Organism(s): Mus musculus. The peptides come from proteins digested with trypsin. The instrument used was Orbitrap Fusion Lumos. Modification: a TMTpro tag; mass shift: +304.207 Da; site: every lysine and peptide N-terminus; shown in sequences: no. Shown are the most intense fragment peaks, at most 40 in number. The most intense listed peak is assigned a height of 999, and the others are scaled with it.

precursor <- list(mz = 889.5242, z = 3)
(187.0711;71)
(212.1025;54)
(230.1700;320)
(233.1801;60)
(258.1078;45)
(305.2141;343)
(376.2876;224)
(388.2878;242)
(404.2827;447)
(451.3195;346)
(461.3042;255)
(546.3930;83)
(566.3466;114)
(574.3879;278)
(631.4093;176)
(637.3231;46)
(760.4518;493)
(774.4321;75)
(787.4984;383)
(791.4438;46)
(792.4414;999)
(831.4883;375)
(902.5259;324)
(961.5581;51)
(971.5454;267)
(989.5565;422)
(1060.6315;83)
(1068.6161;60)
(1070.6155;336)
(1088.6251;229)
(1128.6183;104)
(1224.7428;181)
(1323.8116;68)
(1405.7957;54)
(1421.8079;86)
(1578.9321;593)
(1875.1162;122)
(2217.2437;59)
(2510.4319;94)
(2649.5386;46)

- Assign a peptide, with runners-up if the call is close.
  VGLGEAASVPGTVKPEDK
Probability correct: 99%

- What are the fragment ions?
  y4 (792.4414) | y9 (1578.9321) | b5 (760.4518) | b1 (404.2827) | b8 (989.5565) | int. PGTVK (787.4984) | b6 (831.4883) | y1 (451.3195) | whole tag (305.2141) | b9-H2O (1070.6155) | b7 (902.5259) | b3 (574.3879) | b8-H2O (971.5454) | b2 (461.3042) | b9 (1088.6251) | a1 (376.2876) | y5 (1224.7428) | b4 (631.4093) | b14 (1875.1162) | y2 (566.3466) | a9 (1060.6315) | a3 (546.3930) | y4-H2O (774.4321) | int. GE (187.0711) | y6 (1323.8116) | a8 (961.5581) | int. GEA (258.1078)

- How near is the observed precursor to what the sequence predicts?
  The m/z should be 889.5230 in theory, so the error is +1.3 ppm.